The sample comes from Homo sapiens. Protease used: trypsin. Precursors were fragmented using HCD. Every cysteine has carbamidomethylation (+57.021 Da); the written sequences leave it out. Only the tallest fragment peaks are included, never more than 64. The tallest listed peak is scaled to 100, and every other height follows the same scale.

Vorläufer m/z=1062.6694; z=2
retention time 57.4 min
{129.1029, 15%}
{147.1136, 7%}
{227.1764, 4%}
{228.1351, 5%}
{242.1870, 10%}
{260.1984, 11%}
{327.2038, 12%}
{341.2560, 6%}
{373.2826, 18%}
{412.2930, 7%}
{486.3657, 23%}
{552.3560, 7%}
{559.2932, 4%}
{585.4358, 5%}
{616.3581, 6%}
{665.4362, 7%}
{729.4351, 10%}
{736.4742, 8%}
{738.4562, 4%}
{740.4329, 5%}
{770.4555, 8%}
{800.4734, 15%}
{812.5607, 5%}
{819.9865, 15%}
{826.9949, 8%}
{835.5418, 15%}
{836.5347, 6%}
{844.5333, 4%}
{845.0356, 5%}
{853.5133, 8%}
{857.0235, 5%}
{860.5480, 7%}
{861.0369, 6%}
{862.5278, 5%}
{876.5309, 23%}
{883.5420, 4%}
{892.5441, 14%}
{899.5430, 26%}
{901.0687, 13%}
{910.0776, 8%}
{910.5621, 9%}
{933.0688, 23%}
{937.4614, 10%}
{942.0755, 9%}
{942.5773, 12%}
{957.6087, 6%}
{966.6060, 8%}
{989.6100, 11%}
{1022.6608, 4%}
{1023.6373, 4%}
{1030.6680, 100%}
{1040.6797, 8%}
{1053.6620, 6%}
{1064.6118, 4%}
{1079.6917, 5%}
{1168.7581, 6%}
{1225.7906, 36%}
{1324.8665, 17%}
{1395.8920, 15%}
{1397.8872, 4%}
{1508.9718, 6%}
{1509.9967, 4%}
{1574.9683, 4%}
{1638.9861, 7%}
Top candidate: LKVAGM(ox)LAVGKEVNLVLLLK [very strong]
Modified residues: oxidation on M6
Formula: C98H178N24O25S
Monoisotopic mass: 2123.3116 Da
Intensity explained: 83%
Bonds covered: 15 of 19
Precursor neutral mass: 2123.324 Da
Order not shown by the fragments: L1-K2, G5-M6, E12-V13, N14-L15
What each peak is: [(129.10, "y1-H2O"), (147.11, "y1"), (227.18, "int LL"), (228.14, "int NL"), (242.19, "b2"), (260.20, "y2"), (327.20, "int VNL"), (341.26, "b3"), (373.28, "y3"), (412.29, "b4"), (486.37, "y4"), (552.36, "b6-CH4SO"), (585.44, "y5"), (616.36, "b6"), (665.44, "b7-CH4SO"), (729.44, "b7"), (736.47, "b8-CH4SO"), (770.46, "b15²⁺"), (800.47, "b8"), (812.56, "y7"), (819.99, "b16²⁺"), (835.54, "b9-CH4SO"), (857.02, "y16²⁺"), (860.55, "y17-CH4SO²⁺"), (876.53, "b17²⁺"), (883.54, "y17-H2O²⁺"), (892.54, "y17²⁺"), (899.54, "b9"), (910.08, "y18-CH4SO²⁺"), (933.07, "b18²⁺"), (942.08, "y18²⁺"), (942.58, "y18²⁺ isotope"), (989.61, "b19²⁺"), (1022.66, "y9-H2O"), (1023.64, "y9-NH3"), (1030.67, "precursor-CH4SO²⁺"), (1040.68, "y9"), (1053.66, "precursor-H2O²⁺"), (1168.76, "y10"), (1225.79, "y11"), (1324.87, "y12"), (1395.89, "y13"), (1508.97, "y14"), (1574.97, "b16-CH4SO"), (1638.99, "b16")]